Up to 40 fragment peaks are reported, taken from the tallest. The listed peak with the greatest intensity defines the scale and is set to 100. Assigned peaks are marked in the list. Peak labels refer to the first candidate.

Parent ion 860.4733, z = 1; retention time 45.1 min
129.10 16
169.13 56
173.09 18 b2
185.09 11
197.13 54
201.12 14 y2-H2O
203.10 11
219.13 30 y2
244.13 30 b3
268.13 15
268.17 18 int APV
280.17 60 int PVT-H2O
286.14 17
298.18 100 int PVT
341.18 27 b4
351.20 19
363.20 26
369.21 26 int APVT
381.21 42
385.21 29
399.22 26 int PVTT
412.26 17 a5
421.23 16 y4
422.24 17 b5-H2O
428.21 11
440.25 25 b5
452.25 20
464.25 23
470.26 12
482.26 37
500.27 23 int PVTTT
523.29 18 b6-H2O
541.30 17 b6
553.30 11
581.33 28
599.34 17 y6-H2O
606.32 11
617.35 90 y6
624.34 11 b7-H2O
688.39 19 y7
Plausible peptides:
1) TAAPVTTTV | 99%
Modifications: none
Chemical formula: C37H65N9O14
Precursor mass error: +1.1 ppm
Matched intensity: 58%
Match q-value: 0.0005
Source protein: Sterol regulatory element-binding protein 1 (SREBF1, P36956)
Position in protein: 221-229
Organism: Homo sapiens
Observed mass: 859.466 Da
Order not fixed by the main ion series: T1-A2, T8-V9

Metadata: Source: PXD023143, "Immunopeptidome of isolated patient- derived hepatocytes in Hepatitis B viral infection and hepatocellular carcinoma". organism=Homo sapiens. Recorded for this sample: extract: HLA-I bound peptides (immunoprecipitation). These are peptides measured without any protease digest. Spectra were recorded on Orbitrap Fusion Lumos using HCD fragmentation.